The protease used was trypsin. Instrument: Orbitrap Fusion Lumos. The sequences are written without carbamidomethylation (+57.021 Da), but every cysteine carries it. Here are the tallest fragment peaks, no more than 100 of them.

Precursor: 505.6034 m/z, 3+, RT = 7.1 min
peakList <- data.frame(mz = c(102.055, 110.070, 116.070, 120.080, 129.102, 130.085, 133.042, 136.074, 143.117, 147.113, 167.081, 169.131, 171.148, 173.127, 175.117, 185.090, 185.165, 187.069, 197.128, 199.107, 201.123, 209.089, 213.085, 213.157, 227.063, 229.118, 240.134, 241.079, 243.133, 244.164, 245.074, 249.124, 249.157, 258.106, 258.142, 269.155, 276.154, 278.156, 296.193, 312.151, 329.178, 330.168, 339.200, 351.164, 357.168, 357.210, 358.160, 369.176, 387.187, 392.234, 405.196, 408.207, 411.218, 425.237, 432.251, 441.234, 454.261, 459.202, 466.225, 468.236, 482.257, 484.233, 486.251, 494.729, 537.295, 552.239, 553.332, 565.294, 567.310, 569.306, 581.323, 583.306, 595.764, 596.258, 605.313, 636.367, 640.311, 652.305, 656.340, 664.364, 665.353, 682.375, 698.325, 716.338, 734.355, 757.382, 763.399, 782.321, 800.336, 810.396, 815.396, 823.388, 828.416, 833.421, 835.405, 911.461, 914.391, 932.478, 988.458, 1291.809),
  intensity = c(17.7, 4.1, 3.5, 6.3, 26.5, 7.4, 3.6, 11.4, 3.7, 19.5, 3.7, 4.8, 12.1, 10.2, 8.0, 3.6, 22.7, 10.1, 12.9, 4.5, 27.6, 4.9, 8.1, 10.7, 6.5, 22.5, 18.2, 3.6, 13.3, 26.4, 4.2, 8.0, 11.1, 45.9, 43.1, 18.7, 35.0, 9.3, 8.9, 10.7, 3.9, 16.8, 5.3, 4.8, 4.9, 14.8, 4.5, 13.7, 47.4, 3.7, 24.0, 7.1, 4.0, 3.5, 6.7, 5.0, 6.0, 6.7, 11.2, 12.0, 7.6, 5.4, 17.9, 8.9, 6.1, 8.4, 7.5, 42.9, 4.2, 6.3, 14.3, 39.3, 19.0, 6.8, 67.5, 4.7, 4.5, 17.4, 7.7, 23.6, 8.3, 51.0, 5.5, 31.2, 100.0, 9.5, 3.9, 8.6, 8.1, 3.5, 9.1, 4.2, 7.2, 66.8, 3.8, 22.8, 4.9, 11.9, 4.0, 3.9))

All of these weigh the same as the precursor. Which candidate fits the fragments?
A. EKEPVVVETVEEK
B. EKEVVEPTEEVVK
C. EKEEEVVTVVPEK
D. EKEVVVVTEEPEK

EKEPVVVETVEEK, choice A. Matching b and y ions: 12 for A, 5 for B, 4 for C and 6 for D.

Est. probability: 0.99
Assignments:
y1 +K: 147.113
y2 +E: 276.154
y3 +E: 405.196
y5 +TV: 605.313
y6 +E: 734.355
y7 +V: 833.421
y8 +V: 932.478
b2 +EK: 258.142
b3 +E: 387.187
b4 +P: 484.233
b5 +V: 583.306
b6 +V: 682.375
y1-H2O: 129.102
y1-NH3: 130.085
y4-H2O: 486.251
y6-H2O: 716.338
y7-H2O++: 408.207
b2-H2O: 240.134
b3-H2O: 369.176
b3-H2O++: 185.090
b4-H2O: 466.225
b5-H2O: 565.294
b6-H2O: 664.364
b6-NH3: 665.353
a1: 102.055
internal-PV-CO: 169.131
internal-TV-CO: 173.127
internal-PV: 197.128
internal-TV: 201.123
internal-VE: 229.118
internal-PVV: 296.193
internal-VEE: 358.160
internal-EPVV: 425.237
internal-KEPV: 454.261